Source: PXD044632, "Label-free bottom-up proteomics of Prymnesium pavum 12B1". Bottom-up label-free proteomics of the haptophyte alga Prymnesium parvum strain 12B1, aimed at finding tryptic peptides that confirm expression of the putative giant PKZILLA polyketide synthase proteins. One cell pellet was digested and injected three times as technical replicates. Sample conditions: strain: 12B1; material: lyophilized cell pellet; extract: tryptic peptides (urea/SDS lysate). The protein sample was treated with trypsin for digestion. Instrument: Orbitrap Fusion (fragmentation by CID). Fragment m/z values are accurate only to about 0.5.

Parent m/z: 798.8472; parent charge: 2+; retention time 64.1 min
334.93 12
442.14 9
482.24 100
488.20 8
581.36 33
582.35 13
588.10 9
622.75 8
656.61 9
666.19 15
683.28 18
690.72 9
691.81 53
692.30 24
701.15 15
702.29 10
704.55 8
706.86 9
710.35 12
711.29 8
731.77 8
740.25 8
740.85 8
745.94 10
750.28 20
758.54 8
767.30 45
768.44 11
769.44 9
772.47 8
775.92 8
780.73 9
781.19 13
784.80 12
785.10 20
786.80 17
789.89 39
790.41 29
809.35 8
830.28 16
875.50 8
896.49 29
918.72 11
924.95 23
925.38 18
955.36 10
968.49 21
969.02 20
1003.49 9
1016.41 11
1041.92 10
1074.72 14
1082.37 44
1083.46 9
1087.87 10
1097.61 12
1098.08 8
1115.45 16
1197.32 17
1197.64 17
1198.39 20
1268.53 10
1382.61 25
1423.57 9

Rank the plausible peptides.
TINADGEEGEVFC[+57.0215]R
Certainty: near certain, 99%
Other possibilities: nothing close

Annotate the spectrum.
482.24: y3, 691.81: y12(2+), 767.30: y6, 1082.37: y9, 789.89: prec-18(2+), 581.36: y4, 896.49: y7, 1382.61: y12, 750.28: y6-17, 683.28: b7-18, 1197.64: y10, 830.28: b8, 1115.45: b11, 701.15: b7, 582.35: y4+i, 710.35: y5, 334.93: y2, 768.44: y6+i, 1016.41: b10, 1268.53: y11, 1083.46: y9+i

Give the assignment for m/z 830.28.
Peak m/z 830.28 -> b8: the first 8 residues (TINADGEE), charge 1+.

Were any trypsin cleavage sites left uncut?
No, none.